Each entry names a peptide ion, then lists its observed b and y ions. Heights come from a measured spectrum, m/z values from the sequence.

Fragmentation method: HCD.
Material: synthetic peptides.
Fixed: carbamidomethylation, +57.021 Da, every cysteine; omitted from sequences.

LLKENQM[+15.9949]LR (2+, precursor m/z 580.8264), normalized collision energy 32
<pre>
175.119; 1935 (y1)
227.175; 1233 (b2)
288.203; 516 (y2)
355.270; 417 (b3)
435.238; 595 (y3)
467.742; 9999 (y7^2)
484.313; 604 (b4)
524.284; 4255 (y8^2)
563.297; 1000 (y4)
677.340; 2312 (y5)
806.383; 5219 (y6)
934.477; 2973 (y7)
</pre>

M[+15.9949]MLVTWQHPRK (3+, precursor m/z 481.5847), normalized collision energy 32
<pre>
147.113; 3523 (y1)
269.166; 1166 (y4^2)
279.083; 2832 (b2)
303.214; 843 (y2)
392.167; 1997 (b3)
400.267; 9999 (y3)
426.235; 3132 (y6^2)
476.759; 8095 (y7^2)
526.293; 8007 (y8^2)
537.326; 7270 (y4)
582.835; 4687 (y9^2)
648.356; 1981 (y10^2)
665.384; 5097 (y5)
851.464; 2663 (y6)
952.511; 4155 (y7)
1051.580; 1067 (y8)
</pre>

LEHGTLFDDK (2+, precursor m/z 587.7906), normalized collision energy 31
<pre>
147.113; 1406 (y1)
243.134; 606 (b2)
262.140; 4487 (y2)
377.167; 776 (y3)
380.193; 1611 (b3)
437.214; 247 (b4)
457.224; 39 (b8^2)
466.727; 9999 (y8^2)
524.235; 785 (y4)
531.249; 1008 (y9^2)
538.262; 523 (b5)
637.319; 496 (y5)
651.346; 585 (b6)
738.367; 693 (y6)
795.388; 3740 (y7)
798.414; 270 (b7)
913.441; 980 (b8)
932.447; 1723 (y8)
1028.468; 414 (b9)
1061.490; 189 (y9)
</pre>

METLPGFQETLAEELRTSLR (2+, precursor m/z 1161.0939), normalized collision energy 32
<pre>
175.119; 4560 (y1)
261.090; 2512 (b2)
362.138; 5644 (b3)
476.283; 1527 (y4)
644.865; 1658 (y11^2)
745.468; 1655 (y6)
874.510; 1935 (y7)
923.987; 9999 (y16^2)
1031.052; 9521 (y18^2)
1846.966; 1892 (y16)
</pre>

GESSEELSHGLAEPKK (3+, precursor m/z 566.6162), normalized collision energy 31
<pre>
147.113; 663 (y1)
187.071; 3293 (b2)
274.103; 476 (b3)
275.208; 95 (y2)
372.261; 2057 (y3)
440.256; 390 (y8^2)
483.772; 615 (y9^2)
501.303; 260 (y4)
540.314; 869 (y10^2)
572.340; 568 (y5)
604.835; 1522 (y11^2)
669.357; 1659 (y12^2)
685.424; 126 (y6)
712.873; 2732 (y13^2)
742.446; 1117 (y7)
756.389; 9999 (y14^2)
819.337; 119 (b8)
879.505; 732 (y8)
966.537; 890 (y9)
1079.621; 334 (y10)
</pre>

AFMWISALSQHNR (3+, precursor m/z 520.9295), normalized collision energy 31
<pre>
175.119; 519 (y1)
219.113; 5122 (b2)
289.162; 964 (y2)
321.159; 628 (y5^2)
350.153; 779 (b3)
377.701; 796 (y6^2)
413.220; 1084 (y7^2)
426.221; 1540 (y3)
456.736; 5058 (y8^2)
513.278; 5087 (y9^2)
536.233; 347 (b4)
554.279; 1181 (y4)
606.318; 3452 (y10^2)
641.311; 5004 (y5)
671.838; 2213 (y11^2)
745.372; 211 (y12^2)
754.395; 2861 (y6)
825.433; 2617 (y7)
912.465; 9999 (y8)
1025.549; 3142 (y9)
1211.628; 233 (y10)
</pre>

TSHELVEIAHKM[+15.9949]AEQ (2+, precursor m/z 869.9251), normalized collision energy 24
<pre>
147.076; 1161 (y1)
455.188; 2240 (b4)
568.273; 1069 (b5)
622.286; 1283 (y5)
623.333; 810 (b11^2)
667.341; 1498 (b6)
696.851; 1394 (b12^2)
732.369; 1891 (b13^2)
759.345; 1260 (y6)
775.885; 3405 (y13^2)
796.384; 1891 (b7)
796.891; 9999 (b14^2)
830.383; 1899 (y7)
909.468; 1799 (b8)
943.467; 1371 (y8)
980.505; 1780 (b9)
1072.509; 1968 (y9)
1117.564; 1307 (b10)
1171.578; 1565 (y10)
1284.662; 948 (y11)
</pre>

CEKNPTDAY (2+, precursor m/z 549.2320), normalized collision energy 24
<pre>
182.081; 4223 (y1)
253.118; 3618 (y2)
290.081; 906 (b2)
365.663; 449 (b6^2)
368.145; 1013 (y3)
418.175; 411 (b3)
423.177; 3564 (b7^2)
458.695; 9999 (b8^2)
469.193; 164 (y4)
532.218; 1472 (b4)
566.246; 1235 (y5)
629.271; 152 (b5)
680.289; 256 (y6)
730.319; 1948 (b6)
808.384; 1629 (y7)
845.346; 3935 (b7)
916.383; 3484 (b8)
</pre>

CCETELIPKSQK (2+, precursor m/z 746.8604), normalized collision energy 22
<pre>
147.113; 321 (y1)
275.171; 151 (y2)
321.069; 1319 (b2)
362.203; 809 (y3)
450.111; 1144 (b3)
490.298; 299 (y4)
551.159; 581 (b4)
587.351; 9999 (y5)
666.845; 448 (y11^2)
680.201; 1069 (b5)
700.435; 1665 (y6)
793.286; 2697 (b6)
813.519; 1296 (y7)
906.370; 3366 (b7)
942.562; 950 (y8)
1043.609; 1071 (y9)
1172.652; 1207 (y10)
1218.549; 211 (b10)
</pre>

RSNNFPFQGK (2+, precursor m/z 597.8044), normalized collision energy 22
<pre>
147.113; 1617 (y1)
204.134; 6630 (y2)
332.193; 2088 (y3)
358.677; 1346 (b6^2)
472.226; 1183 (b4)
479.261; 742 (y4)
496.241; 1133 (b8^2)
524.752; 1455 (b9^2)
576.314; 6816 (y5)
619.295; 9999 (b5)
863.416; 4201 (b7)
991.474; 7499 (b8)
1048.496; 2507 (b9)
</pre>